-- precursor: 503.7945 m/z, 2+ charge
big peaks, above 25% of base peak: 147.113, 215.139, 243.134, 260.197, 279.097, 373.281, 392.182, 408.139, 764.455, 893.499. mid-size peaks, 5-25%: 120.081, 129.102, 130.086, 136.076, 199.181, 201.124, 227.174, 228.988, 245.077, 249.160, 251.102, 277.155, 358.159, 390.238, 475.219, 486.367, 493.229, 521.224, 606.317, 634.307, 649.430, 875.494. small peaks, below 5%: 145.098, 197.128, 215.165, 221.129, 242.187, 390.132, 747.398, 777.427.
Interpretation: LEDYILLK (0.99)
Modified residues: none | Chemical formula: C48H79N9O14 | Neutral mass: 1005.574 Da | Order taken from the database: none
Annotated peaks: 147.113 is y1 | 260.197 is y2 | 373.281 is y3 | 486.367 is y4 | 649.430 is y5 | 764.455 is y6 | 893.499 is y7 | 243.134 is b2 | 358.159 is b3 | 521.224 is b4 | 634.307 is b5 | 747.398 is b6 | 129.102 is y1-H2O | 130.086 is y1-NH3 | 242.187 is y2-H2O | 875.494 is y7-H2O | 215.139 is a2 | 493.229 is a4 | 606.317 is a5 | 199.181 is int IL-CO | 227.174 is int IL | 245.077 is int ED | 249.160 is int YI-CO | 251.102 is int DY-CO | 277.155 is int YI | 279.097 is int DY | 390.132 is int EDY-H2O | 390.238 is int YIL | 392.182 is int DYI | 408.139 is int EDY | 136.076 is imm Y

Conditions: Sample conditions: organism: Metallosphaera javensis and Candidatus Micrarchaeota ARM-1; material: whole cells; treatment: co-culture with symbiont ARM-1. Peptides were produced with trypsin as the protease. For these measurements the instrument was Orbitrap Exploris 480 and fragmentation was done by HCD.